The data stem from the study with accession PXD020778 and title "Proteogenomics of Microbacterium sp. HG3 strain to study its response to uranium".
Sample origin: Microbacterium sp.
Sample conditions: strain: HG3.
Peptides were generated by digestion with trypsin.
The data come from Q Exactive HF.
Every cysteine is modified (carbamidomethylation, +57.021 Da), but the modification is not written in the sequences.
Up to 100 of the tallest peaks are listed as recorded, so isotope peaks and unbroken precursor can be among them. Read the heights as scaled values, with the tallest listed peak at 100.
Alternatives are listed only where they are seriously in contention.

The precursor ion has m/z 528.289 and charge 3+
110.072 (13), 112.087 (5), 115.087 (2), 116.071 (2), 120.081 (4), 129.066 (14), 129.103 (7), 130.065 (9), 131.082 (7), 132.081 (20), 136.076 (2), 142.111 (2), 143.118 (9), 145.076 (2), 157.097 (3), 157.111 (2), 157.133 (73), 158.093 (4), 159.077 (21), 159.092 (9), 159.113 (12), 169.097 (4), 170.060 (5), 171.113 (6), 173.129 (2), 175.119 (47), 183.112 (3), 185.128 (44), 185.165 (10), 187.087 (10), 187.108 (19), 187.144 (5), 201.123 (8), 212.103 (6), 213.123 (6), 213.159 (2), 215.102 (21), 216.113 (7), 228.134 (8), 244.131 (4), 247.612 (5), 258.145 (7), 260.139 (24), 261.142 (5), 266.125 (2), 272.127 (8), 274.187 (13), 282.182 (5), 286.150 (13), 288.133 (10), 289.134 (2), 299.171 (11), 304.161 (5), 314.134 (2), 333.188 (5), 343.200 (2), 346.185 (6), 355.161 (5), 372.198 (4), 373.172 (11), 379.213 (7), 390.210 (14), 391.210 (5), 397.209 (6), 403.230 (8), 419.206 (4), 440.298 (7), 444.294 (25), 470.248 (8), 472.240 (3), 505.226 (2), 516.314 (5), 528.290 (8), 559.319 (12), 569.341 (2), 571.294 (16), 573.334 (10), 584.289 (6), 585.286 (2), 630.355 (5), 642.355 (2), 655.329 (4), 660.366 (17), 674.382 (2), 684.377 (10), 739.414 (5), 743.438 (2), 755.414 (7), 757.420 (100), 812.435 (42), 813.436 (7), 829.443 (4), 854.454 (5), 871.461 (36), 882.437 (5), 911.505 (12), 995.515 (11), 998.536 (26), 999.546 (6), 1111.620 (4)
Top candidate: TGVDVISVGALTHSAR (0.99)
Modified residues: none
Theoretical neutral mass: 1581.8475 Da
Bonds covered: 13 of 15
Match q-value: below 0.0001
Measured neutral mass: 1581.845 Da
Residues the ladder does not order: T1-G2, S14-A15
Fragment ions: 110.072 (imm(H)); 112.087 (imm(R-NH3)); 131.082 (a2); 158.093 (y1-NH3); 159.077 (b2); 175.119 (y1); 228.134 (internal VGA); 244.131 (internal SVG); 258.145 (b3); 286.150 (y5^2+); 333.188 (y3); 343.200 (internal GALT); 355.161 (b4-H2O); 373.172 (b4); 470.248 (y4); 472.240 (b5); 528.290 (prec^3+); 571.294 (y5); 684.377 (y6); 755.414 (y7); 812.435 (y8); 813.436 (y8 13C); 911.505 (y9); 998.536 (y10); 999.546 (y10 13C); 1111.620 (y11)